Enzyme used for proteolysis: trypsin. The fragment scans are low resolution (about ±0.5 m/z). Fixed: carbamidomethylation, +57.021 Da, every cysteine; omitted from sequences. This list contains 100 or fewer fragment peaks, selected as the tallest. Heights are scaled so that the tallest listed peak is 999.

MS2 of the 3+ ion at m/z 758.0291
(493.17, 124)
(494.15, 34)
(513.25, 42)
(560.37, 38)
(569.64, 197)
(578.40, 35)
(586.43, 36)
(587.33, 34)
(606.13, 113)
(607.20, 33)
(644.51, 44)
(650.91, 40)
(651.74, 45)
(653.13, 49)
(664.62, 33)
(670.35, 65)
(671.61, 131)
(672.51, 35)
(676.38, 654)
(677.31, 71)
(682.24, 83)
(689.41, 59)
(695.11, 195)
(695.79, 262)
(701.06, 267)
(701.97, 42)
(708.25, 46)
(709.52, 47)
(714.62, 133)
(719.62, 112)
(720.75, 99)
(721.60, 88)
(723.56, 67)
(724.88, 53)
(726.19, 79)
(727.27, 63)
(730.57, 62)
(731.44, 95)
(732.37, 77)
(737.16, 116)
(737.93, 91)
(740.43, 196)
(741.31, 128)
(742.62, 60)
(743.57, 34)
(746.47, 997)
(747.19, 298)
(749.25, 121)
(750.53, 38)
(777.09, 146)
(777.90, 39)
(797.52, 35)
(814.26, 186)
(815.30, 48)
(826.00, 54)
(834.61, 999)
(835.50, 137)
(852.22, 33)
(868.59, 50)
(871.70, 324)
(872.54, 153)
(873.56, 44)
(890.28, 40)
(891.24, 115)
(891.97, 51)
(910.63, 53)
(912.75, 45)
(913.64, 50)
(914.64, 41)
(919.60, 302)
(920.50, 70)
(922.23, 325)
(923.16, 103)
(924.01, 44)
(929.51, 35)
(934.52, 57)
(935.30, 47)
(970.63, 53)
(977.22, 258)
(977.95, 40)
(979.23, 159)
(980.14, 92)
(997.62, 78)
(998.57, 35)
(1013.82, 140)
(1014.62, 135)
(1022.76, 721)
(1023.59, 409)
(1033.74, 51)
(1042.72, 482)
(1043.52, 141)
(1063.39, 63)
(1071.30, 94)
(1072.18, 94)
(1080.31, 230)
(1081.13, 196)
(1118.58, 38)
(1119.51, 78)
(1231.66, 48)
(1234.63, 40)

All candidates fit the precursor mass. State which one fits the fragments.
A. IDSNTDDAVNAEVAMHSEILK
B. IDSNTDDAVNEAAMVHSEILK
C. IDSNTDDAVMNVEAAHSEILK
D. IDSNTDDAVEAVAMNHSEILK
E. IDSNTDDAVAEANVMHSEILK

Candidate C. Compare the matched b and y ions: 11 for A, 10 for B, 14 for C, 12 for D and 10 for E.

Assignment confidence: very high, 99%
Interpreted peaks: 606.13 -> y11^2, 671.61 -> y12^2, 682.24 -> y19^3, 797.52 -> y7, 814.26 -> y15^2 or b8-H2O, 868.59 -> y8, 871.70 -> y16^2, 922.23 -> y17^2, 979.23 -> y18^2, 997.62 -> y9, 998.57 -> y9+i, 1022.76 -> y19^2, 1080.31 -> y20^2